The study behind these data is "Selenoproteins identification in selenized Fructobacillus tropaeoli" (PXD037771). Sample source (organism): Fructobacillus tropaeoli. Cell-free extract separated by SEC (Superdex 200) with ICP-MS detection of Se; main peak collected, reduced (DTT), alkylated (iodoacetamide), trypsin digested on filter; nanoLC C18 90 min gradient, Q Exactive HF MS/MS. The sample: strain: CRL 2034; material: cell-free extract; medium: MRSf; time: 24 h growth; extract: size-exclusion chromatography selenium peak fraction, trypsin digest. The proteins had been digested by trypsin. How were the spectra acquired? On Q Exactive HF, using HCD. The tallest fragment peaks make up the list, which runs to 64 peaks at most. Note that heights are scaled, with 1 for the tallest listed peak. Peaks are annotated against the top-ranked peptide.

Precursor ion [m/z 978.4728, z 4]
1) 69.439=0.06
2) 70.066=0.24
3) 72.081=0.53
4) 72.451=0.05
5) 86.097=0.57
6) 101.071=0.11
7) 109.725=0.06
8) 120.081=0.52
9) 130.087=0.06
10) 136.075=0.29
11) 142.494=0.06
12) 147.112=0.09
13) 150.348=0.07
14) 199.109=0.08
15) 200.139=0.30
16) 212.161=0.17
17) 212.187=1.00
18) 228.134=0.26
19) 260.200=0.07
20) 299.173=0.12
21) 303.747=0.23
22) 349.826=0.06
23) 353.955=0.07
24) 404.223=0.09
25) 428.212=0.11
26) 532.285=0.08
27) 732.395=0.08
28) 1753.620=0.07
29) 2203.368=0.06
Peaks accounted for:
immonium L/I	86.097
immonium V	72.081
a2	200.139
immonium Y	136.075
b2	228.134
immonium P	70.066
b3	299.173
b4	428.212
immonium Q	101.071
y4	404.223
y5	532.285
internal-PT	199.109
y7	732.395
Possible identities: {"NIAEPTM[+15.9949]AYQGTQATSAVELYEMAYASTGLTVQSAAR": "very low, 30%", "NIAEPTMAYQGTQATSAVELYEM[+15.9949]AYASTGLTVQSAAR": "very low, 30%"}
Observed mass: 3909.862 Da